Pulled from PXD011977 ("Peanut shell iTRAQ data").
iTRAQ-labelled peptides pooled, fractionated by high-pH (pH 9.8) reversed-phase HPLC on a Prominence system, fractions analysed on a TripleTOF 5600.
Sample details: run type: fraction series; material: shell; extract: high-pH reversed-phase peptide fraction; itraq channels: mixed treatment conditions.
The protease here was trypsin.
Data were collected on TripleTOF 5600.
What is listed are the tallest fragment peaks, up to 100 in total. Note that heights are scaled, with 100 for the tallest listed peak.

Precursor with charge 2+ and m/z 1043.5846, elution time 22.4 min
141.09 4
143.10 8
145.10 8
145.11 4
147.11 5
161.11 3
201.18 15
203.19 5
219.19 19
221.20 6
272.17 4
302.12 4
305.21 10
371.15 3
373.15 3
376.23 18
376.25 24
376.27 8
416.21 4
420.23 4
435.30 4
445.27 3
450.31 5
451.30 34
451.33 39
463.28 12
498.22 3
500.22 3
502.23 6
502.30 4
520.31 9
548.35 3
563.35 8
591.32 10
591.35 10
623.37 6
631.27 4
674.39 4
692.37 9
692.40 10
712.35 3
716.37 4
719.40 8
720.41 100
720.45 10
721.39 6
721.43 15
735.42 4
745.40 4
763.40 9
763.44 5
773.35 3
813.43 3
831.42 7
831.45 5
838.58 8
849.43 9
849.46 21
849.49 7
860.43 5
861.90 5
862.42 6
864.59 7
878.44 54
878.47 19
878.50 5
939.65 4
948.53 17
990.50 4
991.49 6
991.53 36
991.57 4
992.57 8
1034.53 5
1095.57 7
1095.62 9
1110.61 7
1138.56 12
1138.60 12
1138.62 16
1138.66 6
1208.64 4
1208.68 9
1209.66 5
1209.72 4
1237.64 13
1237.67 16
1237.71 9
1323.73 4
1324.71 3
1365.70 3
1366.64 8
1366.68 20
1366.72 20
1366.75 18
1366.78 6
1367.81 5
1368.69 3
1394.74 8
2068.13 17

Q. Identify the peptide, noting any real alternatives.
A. (+304.21)-ASGATADLFVEPGDK(+304.21)
Confidence in the match: near certain

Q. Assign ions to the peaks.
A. 376.25 (b1+) | 445.27 (b2-H2O+) | 451.33 (y1+) | 463.28 (b2+) | 502.30 (b3-H2O+) | 520.31 (b3+) | 591.35 (b4+) | 623.37 (y3+) | 674.39 (b5-H2O+) | 720.41 (y4+) | 745.40 (b6-H2O+) | 831.45 (y5-H2O+) | 849.46 (y5+) | 860.43 (b7-H2O+) | 878.44 (b7+) | 948.53 (y6+) | 991.53 (b8+) | 1095.62 (y7+) | 1110.61 (a9+) | 1138.60 (b9+) | 1208.68 (y8+) | 1237.67 (b10+) | 1323.73 (y9+) | 1366.72 (b11+) | 1394.74 (y10+)

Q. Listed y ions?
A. y1, y3, y4, y5, y6, y7, y8, y9 and y10.